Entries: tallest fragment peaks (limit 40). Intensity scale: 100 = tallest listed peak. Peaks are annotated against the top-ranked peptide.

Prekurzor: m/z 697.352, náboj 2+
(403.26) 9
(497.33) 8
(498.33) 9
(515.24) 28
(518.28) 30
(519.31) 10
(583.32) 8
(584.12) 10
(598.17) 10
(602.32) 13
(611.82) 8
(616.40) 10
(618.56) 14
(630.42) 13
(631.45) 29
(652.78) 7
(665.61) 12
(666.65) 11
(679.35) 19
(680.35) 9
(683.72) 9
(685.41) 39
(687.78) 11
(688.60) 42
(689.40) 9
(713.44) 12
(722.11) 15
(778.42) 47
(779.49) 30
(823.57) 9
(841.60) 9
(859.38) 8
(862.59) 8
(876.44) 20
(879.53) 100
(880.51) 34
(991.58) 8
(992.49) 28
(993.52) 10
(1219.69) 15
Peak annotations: 403.26 is y3 +EVR, 518.28 is y4 +D, 631.45 is y5 +L, 778.42 is y6 +F, 879.53 is y7 +T, 992.49 is y8 +I, 618.56 is y10++ +NE, 515.24 is b5, 616.40 is b6 +T, 876.44 is b8 +FL, 991.58 is b9 +D, 1219.69 is b11 +EV, 652.78 is y11-H2O++, 497.33 is b5-H2O, 498.33 is b5-NH3, 859.38 is b8-NH3, 688.60 is prec-H2O++, 519.31 is y4 13C, 779.49 is y6 13C, 880.51 is y7 13C, 993.52 is y8 13C
Proposed sequence: ASNEITFLDEVR (firm, 99%)
Elemental formula: C60H96N16O22
Theoretical neutral mass: 1392.6885 Da
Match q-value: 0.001
Precursor neutral mass: 1392.689 Da
Stretches of unproven order: A1-S2, N3-E4, E10-V11

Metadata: The study's record names Bathymodiolus thermophilus and Bathymodiolus azoricus. Cleaved with trypsin. Fragments were measured at unit resolution, so match them within 0.5 m/z.